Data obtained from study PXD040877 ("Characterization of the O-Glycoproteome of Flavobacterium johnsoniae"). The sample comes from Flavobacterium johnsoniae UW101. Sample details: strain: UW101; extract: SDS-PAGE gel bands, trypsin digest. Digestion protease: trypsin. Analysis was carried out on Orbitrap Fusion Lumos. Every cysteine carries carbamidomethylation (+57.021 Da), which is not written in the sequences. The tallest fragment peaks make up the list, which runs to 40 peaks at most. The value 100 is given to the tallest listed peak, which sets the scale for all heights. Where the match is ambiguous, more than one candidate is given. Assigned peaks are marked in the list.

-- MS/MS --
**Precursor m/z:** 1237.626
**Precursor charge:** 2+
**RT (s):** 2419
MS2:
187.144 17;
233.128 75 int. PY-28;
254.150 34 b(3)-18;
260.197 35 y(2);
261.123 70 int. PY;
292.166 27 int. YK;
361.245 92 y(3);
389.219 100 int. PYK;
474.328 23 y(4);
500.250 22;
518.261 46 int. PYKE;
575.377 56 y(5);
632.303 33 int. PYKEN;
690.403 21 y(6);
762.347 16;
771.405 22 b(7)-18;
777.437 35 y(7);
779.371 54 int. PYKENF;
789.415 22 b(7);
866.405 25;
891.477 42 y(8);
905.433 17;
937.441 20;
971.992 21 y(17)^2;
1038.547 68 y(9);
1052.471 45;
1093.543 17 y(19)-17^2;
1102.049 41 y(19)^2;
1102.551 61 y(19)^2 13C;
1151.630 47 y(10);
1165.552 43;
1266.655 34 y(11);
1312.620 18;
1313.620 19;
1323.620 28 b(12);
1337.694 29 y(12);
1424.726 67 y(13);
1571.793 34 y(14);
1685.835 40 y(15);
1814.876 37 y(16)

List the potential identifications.
ASIPYKENFSADIFNSDTITLK
Conf.: 99%
Other contenders: none

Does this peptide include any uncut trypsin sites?
Yes, 1; the enzyme did not cut after K6.

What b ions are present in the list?
b7 and b12.

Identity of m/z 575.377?
Ion y(5) is the peak at m/z 575.377: the last 5 residues (TITLK), charge 1+.

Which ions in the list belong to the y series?
y2, y3, y4, y5, y6, y7, y8, y9, y10, y11, y12, y13, y14, y15, y16, y17 and y19.